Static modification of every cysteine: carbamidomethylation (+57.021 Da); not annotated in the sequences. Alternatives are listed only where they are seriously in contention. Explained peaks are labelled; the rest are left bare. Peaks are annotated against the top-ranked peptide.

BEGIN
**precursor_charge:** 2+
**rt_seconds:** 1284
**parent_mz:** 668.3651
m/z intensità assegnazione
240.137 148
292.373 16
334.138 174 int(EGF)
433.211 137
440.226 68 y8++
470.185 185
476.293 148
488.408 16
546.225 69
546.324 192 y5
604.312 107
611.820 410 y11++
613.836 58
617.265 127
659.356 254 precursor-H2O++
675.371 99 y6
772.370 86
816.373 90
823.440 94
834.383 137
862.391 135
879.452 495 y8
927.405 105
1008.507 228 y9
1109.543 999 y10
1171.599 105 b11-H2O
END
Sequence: IITEGFEAAKEK
Est. probability: 99%
PTMs: none | Molecular formula: C60H98N14O20 | Calculated monoisotopic mass: 1334.7082 Da | Matched intensity: 65% | Measured neutral mass: 1334.716 Da | Residues the ladder does not order: G5-F6, A8-K12

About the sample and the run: Enzyme used for proteolysis: trypsin. The data come from Q Exactive.